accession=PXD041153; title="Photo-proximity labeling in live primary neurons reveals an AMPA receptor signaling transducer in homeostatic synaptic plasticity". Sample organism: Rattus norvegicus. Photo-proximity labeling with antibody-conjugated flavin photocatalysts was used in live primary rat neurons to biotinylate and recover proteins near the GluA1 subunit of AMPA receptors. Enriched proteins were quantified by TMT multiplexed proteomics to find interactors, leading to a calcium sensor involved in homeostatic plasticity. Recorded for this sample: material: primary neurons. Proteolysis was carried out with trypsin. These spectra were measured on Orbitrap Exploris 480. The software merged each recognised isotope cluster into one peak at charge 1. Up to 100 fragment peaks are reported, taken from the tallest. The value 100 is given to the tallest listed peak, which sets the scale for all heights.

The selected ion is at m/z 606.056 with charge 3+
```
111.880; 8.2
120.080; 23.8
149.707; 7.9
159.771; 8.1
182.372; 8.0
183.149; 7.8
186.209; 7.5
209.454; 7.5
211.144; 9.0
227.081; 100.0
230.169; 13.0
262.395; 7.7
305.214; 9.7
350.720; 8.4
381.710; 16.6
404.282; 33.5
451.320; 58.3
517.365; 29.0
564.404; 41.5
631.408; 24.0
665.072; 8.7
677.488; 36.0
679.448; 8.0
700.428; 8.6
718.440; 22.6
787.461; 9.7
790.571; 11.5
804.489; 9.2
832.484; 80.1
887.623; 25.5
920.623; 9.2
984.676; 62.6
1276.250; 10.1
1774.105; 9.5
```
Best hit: [+304.2071]-VLNSNPPLIIK[+304.2071]
Posterior probability: 99%
Alternative assignments: none found
Modified residues: a TMTpro tag on the N-terminus and a TMTpro tag on K11
Molecular formula: C72[13C]14H148N16[15N]4O21
Theoretical neutral mass: 1815.1479 Da
Bond coverage: 10 of 10
Measured neutral mass: 1815.146 Da
Matched peaks:
183.149	internal PL-28
211.144	internal PL
305.214	whole tag
404.282	b1
451.320	y1
517.365	b2
564.404	y2
631.408	b3
677.488	y3
700.428	b4-18
718.440	b4
790.571	y4
804.489	a5
832.484	b5
887.623	y5
984.676	y6